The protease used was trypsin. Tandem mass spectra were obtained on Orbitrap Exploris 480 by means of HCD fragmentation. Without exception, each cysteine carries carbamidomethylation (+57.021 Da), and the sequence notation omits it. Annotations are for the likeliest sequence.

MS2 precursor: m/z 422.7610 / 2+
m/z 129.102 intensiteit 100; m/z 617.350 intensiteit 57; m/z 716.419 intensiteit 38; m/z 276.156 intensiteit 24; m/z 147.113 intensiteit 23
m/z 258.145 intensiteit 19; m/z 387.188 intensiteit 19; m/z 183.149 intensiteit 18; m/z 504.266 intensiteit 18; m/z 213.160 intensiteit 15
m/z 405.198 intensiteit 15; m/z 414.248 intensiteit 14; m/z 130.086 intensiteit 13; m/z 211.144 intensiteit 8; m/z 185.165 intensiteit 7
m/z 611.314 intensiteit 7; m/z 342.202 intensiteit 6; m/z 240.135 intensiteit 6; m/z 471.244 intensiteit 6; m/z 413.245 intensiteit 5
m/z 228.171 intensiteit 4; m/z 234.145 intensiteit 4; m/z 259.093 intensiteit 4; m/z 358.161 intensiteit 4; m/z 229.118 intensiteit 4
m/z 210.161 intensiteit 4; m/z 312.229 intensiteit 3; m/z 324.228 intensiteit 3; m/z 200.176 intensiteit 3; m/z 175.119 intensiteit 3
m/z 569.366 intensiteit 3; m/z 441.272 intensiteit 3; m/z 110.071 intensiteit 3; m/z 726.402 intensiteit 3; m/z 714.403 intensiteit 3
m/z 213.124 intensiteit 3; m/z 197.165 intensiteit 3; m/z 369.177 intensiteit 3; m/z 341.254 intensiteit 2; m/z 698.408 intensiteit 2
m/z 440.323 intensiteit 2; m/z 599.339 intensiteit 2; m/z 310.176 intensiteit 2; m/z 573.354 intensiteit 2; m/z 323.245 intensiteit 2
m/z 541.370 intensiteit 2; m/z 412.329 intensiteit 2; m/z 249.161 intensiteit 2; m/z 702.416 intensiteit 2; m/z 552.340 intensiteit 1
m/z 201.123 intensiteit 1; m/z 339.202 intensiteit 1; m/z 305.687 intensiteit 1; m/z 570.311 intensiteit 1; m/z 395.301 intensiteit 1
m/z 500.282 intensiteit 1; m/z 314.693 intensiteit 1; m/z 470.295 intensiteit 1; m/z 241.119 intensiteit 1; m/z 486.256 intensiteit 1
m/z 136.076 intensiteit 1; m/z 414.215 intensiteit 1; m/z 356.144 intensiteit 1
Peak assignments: 147.11: y1, 276.16: y2, 405.20: y3, 504.27: y4, 617.35: y5, 716.42: y6, 228.17: b2, 341.25: b3, 440.32: b4, 569.37: b5, 698.41: b6, 129.10: y1-H2O, 130.09: y1-NH3, 258.15: y2-H2O, 387.19: y3-H2O, 486.26: y4-H2O, 599.34: y5-H2O, 210.16: b2-H2O, 211.14: b2-NH3, 323.25: b3-H2O, 324.23: b3-NH3, 552.34: b5-NH3, 200.18: a2, 412.33: a4, 541.37: a5, 414.25: p-NH3²⁺, 185.17: internal VL-CO, 201.12: internal VE-CO, 213.16: internal VL, 229.12: internal VE, 259.09: internal EE, 312.23: internal VLV, 342.20: internal LVE, 358.16: internal VEE, 441.27: internal VLVE, 471.24: internal LVEE
Top hit: KVLVEEK, probability 0.99
Modified residues: none
Formula: C38H69N9O12
Mass error: +1.0 ppm
Explained intensity: 85%
Bond coverage: 6 of 6
Measured neutral mass: 843.507 Da